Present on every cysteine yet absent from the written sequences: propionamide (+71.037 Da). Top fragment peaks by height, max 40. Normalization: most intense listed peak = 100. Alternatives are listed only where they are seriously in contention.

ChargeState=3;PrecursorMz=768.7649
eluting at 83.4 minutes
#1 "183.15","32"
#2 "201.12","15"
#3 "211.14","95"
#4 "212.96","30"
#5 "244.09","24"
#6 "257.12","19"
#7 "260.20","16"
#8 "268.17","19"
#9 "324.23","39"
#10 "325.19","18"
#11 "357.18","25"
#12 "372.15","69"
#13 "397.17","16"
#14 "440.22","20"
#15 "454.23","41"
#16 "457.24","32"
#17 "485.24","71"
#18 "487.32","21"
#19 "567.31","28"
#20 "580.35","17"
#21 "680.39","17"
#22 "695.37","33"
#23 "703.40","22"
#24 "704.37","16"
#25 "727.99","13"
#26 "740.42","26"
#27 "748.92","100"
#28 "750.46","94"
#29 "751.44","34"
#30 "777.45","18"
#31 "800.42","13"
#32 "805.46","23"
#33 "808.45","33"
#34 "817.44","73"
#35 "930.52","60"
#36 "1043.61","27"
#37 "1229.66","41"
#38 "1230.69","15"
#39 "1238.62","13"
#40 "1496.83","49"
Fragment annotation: y14 2+ = 748.92 | int. IP = 211.14 | y7 = 817.44 | b5 = 485.24 | b4 = 372.15 | y8 = 930.52 | y14 = 1496.83 | int. QDIP = 454.23 | y11 = 1229.66 | int. IPL = 324.23 | b7 = 695.37 | b8 = 808.45 | a5 = 457.24 | int. IP-CO = 183.15 | int. PGIGEI = 567.31 | y9 = 1043.61 | y14-NH3 2+ = 740.42 | int. QDI = 357.18 | int. QD = 244.09 | y15 2+ = 805.46 | y6 = 703.40 | y4 = 487.32 | int. IPG = 268.17 | b3 = 257.12 | int. PGIG = 325.19 | y2 = 260.20 | y7-NH3 = 800.42
Likeliest peptide: GAQDIPLIPGIGEIINTDNIIK, 99%
Theoretical neutral mass: 2303.2737 Da
Cleavages seen: 12 of 21
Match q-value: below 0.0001
Organism: Bos taurus
Observed mass: 2303.273 Da

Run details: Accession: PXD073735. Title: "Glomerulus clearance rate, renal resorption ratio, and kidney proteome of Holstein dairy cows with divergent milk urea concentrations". The specimen is from Bos taurus. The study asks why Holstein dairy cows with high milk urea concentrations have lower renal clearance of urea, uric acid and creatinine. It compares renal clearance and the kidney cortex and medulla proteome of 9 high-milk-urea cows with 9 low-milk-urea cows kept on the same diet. The enzyme used for digestion was trypsin. Measurements were performed with Q Exactive HF as the instrument.